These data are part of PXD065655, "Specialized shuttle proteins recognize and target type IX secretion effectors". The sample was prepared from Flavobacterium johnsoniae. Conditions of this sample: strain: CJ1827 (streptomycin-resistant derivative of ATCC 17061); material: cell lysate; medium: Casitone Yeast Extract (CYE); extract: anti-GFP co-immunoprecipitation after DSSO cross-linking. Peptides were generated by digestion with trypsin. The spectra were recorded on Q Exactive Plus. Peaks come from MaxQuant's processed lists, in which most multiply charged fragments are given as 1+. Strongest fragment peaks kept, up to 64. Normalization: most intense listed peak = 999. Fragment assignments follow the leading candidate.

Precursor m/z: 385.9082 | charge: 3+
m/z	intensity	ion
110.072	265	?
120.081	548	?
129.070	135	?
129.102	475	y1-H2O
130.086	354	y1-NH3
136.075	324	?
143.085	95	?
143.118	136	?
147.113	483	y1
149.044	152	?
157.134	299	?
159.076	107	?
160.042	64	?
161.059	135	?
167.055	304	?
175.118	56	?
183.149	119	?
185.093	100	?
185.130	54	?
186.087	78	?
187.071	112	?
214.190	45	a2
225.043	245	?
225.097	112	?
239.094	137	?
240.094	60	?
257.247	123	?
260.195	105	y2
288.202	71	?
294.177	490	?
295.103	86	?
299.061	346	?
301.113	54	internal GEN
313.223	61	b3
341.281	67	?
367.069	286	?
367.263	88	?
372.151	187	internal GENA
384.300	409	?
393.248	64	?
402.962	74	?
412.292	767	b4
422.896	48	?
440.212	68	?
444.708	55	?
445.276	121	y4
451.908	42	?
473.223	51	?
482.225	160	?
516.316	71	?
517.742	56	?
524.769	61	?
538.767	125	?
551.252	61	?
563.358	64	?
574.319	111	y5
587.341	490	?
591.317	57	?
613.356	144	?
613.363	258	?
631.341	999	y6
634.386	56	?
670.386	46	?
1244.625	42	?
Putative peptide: KIAVIGENAIK (firm)
Modifications: none; Share of listed intensity explained: 33%; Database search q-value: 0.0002; Order taken from the database: K1-A3, N8-A9